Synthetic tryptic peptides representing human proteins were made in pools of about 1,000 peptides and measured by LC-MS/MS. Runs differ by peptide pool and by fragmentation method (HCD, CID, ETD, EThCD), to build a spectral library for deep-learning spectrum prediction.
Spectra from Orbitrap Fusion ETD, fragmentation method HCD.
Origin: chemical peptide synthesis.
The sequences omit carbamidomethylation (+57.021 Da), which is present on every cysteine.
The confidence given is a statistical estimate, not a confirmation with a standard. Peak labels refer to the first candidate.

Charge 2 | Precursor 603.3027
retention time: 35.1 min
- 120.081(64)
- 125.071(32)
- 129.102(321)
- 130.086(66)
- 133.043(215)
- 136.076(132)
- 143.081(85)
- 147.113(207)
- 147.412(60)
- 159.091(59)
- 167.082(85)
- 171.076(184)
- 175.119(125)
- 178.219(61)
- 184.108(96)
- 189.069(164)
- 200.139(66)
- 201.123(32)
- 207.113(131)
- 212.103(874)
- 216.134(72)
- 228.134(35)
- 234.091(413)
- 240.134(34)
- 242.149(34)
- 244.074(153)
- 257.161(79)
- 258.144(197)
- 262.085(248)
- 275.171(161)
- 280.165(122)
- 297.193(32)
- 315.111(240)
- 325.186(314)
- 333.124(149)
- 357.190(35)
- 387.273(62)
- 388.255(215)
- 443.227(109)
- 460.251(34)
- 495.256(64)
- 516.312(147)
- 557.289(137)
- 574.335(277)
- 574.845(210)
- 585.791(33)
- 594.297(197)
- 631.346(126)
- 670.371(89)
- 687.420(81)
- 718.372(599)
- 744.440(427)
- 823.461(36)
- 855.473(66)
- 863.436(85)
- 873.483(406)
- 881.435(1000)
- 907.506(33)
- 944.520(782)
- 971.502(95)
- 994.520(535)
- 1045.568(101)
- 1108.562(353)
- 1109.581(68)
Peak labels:
y1 147.113
y2 275.171
y3 388.255
y4 574.335
y5 687.420
y6 744.440
y7 873.483
y8 944.520
y9 1045.568
b2 262.085
b3 333.124
y1-18 129.102
y1-17 130.086
y2-18 257.161
y2-17 258.144
y7-18 855.473
b2-18 244.074
b3-18 315.111
a1 133.043
a2 234.091
precursor-18^2 594.297
int LQ 242.149
int GLW 357.190
imm. W 159.091
Possible identities: {"CTAEGLWLQK": "almost certain, 99%"}
PTMs: only the fixed ones; Calculated monoisotopic mass: 1204.5910 Da; Backbone bonds with an ion: 9 of 9; Measured neutral mass: 1204.591 Da; Termini: one end was not made by the enzyme